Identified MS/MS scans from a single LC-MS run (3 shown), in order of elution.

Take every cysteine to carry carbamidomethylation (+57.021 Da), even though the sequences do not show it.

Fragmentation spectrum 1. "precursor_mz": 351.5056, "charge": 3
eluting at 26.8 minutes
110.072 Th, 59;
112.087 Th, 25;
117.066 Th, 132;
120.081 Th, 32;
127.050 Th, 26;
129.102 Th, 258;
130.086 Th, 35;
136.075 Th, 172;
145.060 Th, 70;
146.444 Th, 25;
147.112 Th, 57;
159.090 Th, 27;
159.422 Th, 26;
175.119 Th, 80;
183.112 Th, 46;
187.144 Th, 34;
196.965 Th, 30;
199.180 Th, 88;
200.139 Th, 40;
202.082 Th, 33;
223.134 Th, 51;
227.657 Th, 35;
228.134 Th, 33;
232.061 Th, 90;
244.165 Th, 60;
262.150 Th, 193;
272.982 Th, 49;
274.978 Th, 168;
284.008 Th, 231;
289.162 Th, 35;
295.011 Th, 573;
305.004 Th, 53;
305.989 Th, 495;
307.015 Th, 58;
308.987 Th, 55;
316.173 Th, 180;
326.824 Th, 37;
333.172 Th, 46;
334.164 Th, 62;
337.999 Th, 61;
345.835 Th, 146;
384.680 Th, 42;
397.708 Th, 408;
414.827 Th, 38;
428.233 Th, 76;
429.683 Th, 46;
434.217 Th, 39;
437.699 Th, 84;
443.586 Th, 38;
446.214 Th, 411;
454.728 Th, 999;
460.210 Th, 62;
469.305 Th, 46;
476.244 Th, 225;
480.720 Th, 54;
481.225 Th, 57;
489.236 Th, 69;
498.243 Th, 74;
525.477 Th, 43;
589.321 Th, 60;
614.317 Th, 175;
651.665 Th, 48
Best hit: GSNYWRNR
How sure: very strong
Modifications: none; Elemental formula: C45H65N17O13; Error: +0.2 ppm; Cleavages seen: 7 of 7; Organism: Homo sapiens
Fragment ions:
110.072 Th, 59 [unknown];
112.087 Th, 25 [immonium R-17];
117.066 Th, 132 [a2];
120.081 Th, 32 [unknown];
127.050 Th, 26 [b2-18];
129.102 Th, 258 [unknown];
130.086 Th, 35 [unknown];
136.075 Th, 172 [immonium Y];
145.060 Th, 70 [b2];
146.444 Th, 25 [unknown];
147.112 Th, 57 [unknown];
159.090 Th, 27 [immonium W];
159.422 Th, 26 [unknown];
175.119 Th, 80 [y1];
183.112 Th, 46 [unknown];
187.144 Th, 34 [unknown];
196.965 Th, 30 [unknown];
199.180 Th, 88 [unknown];
200.139 Th, 40 [unknown];
202.082 Th, 33 [internal SN];
223.134 Th, 51 [y3(2+)];
227.657 Th, 35 [unknown];
228.134 Th, 33 [unknown];
232.061 Th, 90 [unknown];
244.165 Th, 60 [unknown];
262.150 Th, 193 [unknown];
272.982 Th, 49 [unknown];
274.978 Th, 168 [unknown];
284.008 Th, 231 [unknown];
289.162 Th, 35 [y2];
295.011 Th, 573 [unknown];
305.004 Th, 53 [unknown];
305.989 Th, 495 [unknown];
307.015 Th, 58 [unknown];
308.987 Th, 55 [unknown];
316.173 Th, 180 [y4(2+)];
326.824 Th, 37 [unknown];
333.172 Th, 46 [unknown];
334.164 Th, 62 [unknown];
337.999 Th, 61 [unknown];
345.835 Th, 146 [p-17(3+)];
384.680 Th, 42 [unknown];
397.708 Th, 408 [y5(2+)];
414.827 Th, 38 [unknown];
428.233 Th, 76 [y3-17];
429.683 Th, 46 [unknown];
434.217 Th, 39 [unknown];
437.699 Th, 84 [unknown];
443.586 Th, 38 [unknown];
446.214 Th, 411 [y6-17(2+)];
454.728 Th, 999 [y6(2+)];
460.210 Th, 62 [unknown];
469.305 Th, 46 [unknown];
476.244 Th, 225 [unknown];
480.720 Th, 54 [unknown];
481.225 Th, 57 [unknown];
489.236 Th, 69 [y7-18(2+)];
498.243 Th, 74 [y7(2+)];
525.477 Th, 43 [unknown];
589.321 Th, 60 [unknown];
614.317 Th, 175 [y4-17];
651.665 Th, 48 [unknown]

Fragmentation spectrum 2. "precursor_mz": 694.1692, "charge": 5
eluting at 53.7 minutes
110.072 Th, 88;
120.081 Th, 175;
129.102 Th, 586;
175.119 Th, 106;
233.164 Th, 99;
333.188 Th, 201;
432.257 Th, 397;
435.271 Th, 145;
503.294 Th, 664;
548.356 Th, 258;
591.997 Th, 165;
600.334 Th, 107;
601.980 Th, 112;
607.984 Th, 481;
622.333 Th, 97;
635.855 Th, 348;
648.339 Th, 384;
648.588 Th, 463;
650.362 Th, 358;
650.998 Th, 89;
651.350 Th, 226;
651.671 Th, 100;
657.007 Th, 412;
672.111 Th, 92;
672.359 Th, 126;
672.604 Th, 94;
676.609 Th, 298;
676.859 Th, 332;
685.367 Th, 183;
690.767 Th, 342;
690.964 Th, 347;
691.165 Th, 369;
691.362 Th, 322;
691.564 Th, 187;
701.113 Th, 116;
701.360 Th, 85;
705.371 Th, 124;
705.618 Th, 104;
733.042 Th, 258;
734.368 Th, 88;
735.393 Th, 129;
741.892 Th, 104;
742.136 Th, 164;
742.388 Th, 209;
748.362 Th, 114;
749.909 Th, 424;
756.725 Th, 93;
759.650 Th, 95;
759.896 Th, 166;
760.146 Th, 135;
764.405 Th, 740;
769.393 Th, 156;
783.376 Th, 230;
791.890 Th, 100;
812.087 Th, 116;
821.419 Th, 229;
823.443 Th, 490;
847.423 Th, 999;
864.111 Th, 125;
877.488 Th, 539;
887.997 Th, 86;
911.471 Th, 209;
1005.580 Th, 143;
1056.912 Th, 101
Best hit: GSNYWRNRVMMVAKKFLDAGHKLNFAVASR
How sure: strong
Modifications: none; Elemental formula: C155H244N48O39S2; Error: +2.0 ppm; Cleavages seen: 14 of 29; Organism: Homo sapiens
Fragment ions:
110.072 Th, 88 [immonium H];
120.081 Th, 175 [immonium F];
129.102 Th, 586 [unknown];
175.119 Th, 106 [y1];
233.164 Th, 99 [unknown];
333.188 Th, 201 [y3];
432.257 Th, 397 [y4];
435.271 Th, 145 [unknown];
503.294 Th, 664 [y5];
548.356 Th, 258 [unknown];
591.997 Th, 165 [y16(3+)];
600.334 Th, 107 [y11(2+)];
601.980 Th, 112 [unknown];
607.984 Th, 481 [b15(3+)];
622.333 Th, 97 [unknown];
635.855 Th, 348 [y12(2+)];
648.339 Th, 384 [unknown];
648.588 Th, 463 [unknown];
650.362 Th, 358 [y6];
650.998 Th, 89 [unknown];
651.350 Th, 226 [unknown];
651.671 Th, 100 [unknown];
657.007 Th, 412 [b16(3+)];
672.111 Th, 92 [unknown];
672.359 Th, 126 [unknown];
672.604 Th, 94 [unknown];
676.609 Th, 298 [unknown];
676.859 Th, 332 [unknown];
685.367 Th, 183 [unknown];
690.767 Th, 342 [p-17(5+)];
690.964 Th, 347 [p-17(5+) iso1];
691.165 Th, 369 [p-17(5+) iso2];
691.362 Th, 322 [p-17(5+) iso3];
691.564 Th, 187 [unknown];
701.113 Th, 116 [unknown];
701.360 Th, 85 [unknown];
705.371 Th, 124 [unknown];
705.618 Th, 104 [unknown];
733.042 Th, 258 [b18(3+)];
734.368 Th, 88 [unknown];
735.393 Th, 129 [unknown];
741.892 Th, 104 [unknown];
742.136 Th, 164 [unknown];
742.388 Th, 209 [unknown];
748.362 Th, 114 [unknown];
749.909 Th, 424 [y14(2+)];
756.725 Th, 93 [b19(3+)];
759.650 Th, 95 [unknown];
759.896 Th, 166 [unknown];
760.146 Th, 135 [unknown];
764.405 Th, 740 [y7];
769.393 Th, 156 [unknown];
783.376 Th, 230 [b13(2+)];
791.890 Th, 100 [unknown];
812.087 Th, 116 [unknown];
821.419 Th, 229 [b21(3+)];
823.443 Th, 490 [y15(2+)];
847.423 Th, 999 [b14(2+)];
864.111 Th, 125 [b22(3+)];
877.488 Th, 539 [y8];
887.997 Th, 86 [unknown];
911.471 Th, 209 [b15(2+)];
1005.580 Th, 143 [y9];
1056.912 Th, 101 [unknown]

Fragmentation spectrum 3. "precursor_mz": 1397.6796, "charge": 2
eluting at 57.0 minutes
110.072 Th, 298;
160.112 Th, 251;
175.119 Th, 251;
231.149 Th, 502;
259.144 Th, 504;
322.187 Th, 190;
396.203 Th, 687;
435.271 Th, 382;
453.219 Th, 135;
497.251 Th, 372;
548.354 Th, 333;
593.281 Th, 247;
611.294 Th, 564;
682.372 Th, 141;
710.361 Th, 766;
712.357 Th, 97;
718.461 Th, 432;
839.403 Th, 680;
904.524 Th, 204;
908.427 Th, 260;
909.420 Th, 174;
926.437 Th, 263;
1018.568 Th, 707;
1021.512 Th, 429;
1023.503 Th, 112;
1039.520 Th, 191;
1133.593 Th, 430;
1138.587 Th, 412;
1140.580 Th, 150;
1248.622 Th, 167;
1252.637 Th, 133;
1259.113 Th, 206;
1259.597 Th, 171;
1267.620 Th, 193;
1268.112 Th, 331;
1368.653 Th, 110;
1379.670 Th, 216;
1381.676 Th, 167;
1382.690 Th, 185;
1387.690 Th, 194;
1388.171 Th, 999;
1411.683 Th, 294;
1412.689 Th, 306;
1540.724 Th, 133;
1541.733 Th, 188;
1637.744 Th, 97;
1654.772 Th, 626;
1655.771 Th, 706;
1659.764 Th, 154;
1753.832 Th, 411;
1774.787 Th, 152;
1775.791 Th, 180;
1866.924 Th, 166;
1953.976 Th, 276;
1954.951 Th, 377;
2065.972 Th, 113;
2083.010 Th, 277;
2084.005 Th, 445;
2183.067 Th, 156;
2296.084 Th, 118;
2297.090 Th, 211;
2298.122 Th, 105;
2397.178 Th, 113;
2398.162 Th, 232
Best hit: (ac)-FAHTNVESLVNEYDDNGEGIILFR
How sure: strong
Modifications: acetylation on the N-terminus; Elemental formula: C124H184N32O42; Error: +7.2 ppm; Cleavages seen: 16 of 23; Organism: Homo sapiens
Fragment ions:
110.072 Th, 298 [immonium H];
160.112 Th, 251 [unknown];
175.119 Th, 251 [y1];
231.149 Th, 502 [unknown];
259.144 Th, 504 [unknown];
322.187 Th, 190 [y2];
396.203 Th, 687 [unknown];
435.271 Th, 382 [y3];
453.219 Th, 135 [unknown];
497.251 Th, 372 [unknown];
548.354 Th, 333 [y4];
593.281 Th, 247 [unknown];
611.294 Th, 564 [unknown];
682.372 Th, 141 [unknown];
710.361 Th, 766 [unknown];
712.357 Th, 97 [unknown];
718.461 Th, 432 [y6];
839.403 Th, 680 [unknown];
904.524 Th, 204 [y8];
908.427 Th, 260 [unknown];
909.420 Th, 174 [unknown];
926.437 Th, 263 [unknown];
1018.568 Th, 707 [y9];
1021.512 Th, 429 [unknown];
1023.503 Th, 112 [unknown];
1039.520 Th, 191 [unknown];
1133.593 Th, 430 [y10];
1138.587 Th, 412 [unknown];
1140.580 Th, 150 [unknown];
1248.622 Th, 167 [y11];
1252.637 Th, 133 [unknown];
1259.113 Th, 206 [unknown];
1259.597 Th, 171 [unknown];
1267.620 Th, 193 [y22(2+)];
1268.112 Th, 331 [y22(2+) iso1];
1368.653 Th, 110 [unknown];
1379.670 Th, 216 [unknown];
1381.676 Th, 167 [unknown];
1382.690 Th, 185 [unknown];
1387.690 Th, 194 [unknown];
1388.171 Th, 999 [unknown];
1411.683 Th, 294 [y12];
1412.689 Th, 306 [y12 iso1];
1540.724 Th, 133 [y13];
1541.733 Th, 188 [y13 iso1];
1637.744 Th, 97 [y14-17];
1654.772 Th, 626 [y14];
1655.771 Th, 706 [y14 iso1];
1659.764 Th, 154 [unknown];
1753.832 Th, 411 [y15];
1774.787 Th, 152 [unknown];
1775.791 Th, 180 [unknown];
1866.924 Th, 166 [y16];
1953.976 Th, 276 [unknown];
1954.951 Th, 377 [unknown];
2065.972 Th, 113 [y18-17];
2083.010 Th, 277 [y18];
2084.005 Th, 445 [y18 iso1];
2183.067 Th, 156 [unknown];
2296.084 Th, 118 [unknown];
2297.090 Th, 211 [unknown];
2298.122 Th, 105 [unknown];
2397.178 Th, 113 [unknown];
2398.162 Th, 232 [unknown]

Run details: This one is from Homo sapiens. The proteins underwent trypsin digestion. Fragmentation = HCD.